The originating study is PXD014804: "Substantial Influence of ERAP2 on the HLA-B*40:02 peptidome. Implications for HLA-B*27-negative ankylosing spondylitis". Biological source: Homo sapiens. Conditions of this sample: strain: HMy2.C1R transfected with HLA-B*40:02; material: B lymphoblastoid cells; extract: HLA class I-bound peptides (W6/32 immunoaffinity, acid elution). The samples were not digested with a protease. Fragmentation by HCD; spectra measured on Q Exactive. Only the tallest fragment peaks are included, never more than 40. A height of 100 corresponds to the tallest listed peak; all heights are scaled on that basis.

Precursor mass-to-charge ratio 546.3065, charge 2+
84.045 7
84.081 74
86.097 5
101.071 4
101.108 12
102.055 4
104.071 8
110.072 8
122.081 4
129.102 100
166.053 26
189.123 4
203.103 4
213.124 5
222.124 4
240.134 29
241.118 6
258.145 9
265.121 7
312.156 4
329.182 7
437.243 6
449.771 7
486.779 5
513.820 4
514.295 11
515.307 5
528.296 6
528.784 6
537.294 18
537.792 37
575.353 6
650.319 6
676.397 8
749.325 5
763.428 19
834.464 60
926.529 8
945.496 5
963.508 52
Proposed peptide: KEASTTVRVT, probability 0.99
Calculated mass: 1090.5982 Da; Precursor error: +0.2 ppm; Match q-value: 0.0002; Neutral mass: 1090.598 Da
Marked peaks:
ion	m/z
y5+	575.353
y6+	676.397
y7+	763.428
y8+	834.464
y9+	963.508
b2+	258.145
b3+	329.182
b8++	437.243
b9++	486.779
y1-H2O+	102.055
y9-H2O+	945.496
b2-H2O+	240.134
b2-NH3+	241.118
b3-NH3+	312.156
a1+	101.108
precursor-H2O++	537.294
precursor-NH3++	537.792
int TT	203.103
imm(E-H2O)	84.045
imm(K-NH3)	84.081